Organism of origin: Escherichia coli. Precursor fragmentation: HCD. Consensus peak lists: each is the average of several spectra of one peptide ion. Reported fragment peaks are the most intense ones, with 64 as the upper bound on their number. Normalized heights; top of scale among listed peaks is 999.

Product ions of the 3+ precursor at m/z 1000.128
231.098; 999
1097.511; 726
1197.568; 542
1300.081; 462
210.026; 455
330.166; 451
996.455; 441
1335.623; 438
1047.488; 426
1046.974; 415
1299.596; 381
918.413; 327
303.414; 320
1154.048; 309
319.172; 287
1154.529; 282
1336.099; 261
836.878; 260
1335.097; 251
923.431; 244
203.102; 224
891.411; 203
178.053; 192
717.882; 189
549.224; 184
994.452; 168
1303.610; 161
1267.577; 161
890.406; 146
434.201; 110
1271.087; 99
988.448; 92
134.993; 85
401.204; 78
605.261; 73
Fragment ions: y3+ 319.172; y4+ 434.201; y5+ 549.224; y8+ 891.411; y17++ 836.878; y18++ 918.413; y20++ 996.455; y21++ 1046.974; y22++ 1097.511; y23++ 1154.048; y24++ 1197.568; y25++ 1271.087; y26++ 1299.596; y27++ 1335.097; y27+++ 890.406; y28+++ 923.431; b2+ 231.098; b3+ 330.166; b4+ 401.204; b6+ 605.261; y9-H2O+ 988.448; y26-CH4SO++ 1267.577; a2+ 203.102; precursor-NH3+++ 994.452; y21++ isotope 1047.488; y26++ isotope 1300.081
Assignment: TEVAGM[Oxidation]SLTTGVYGAAGHSSVDVKDDDGSR
Conf.: very strong
Modified residues: oxidation on M6; Theoretical neutral mass: 2997.3622 Da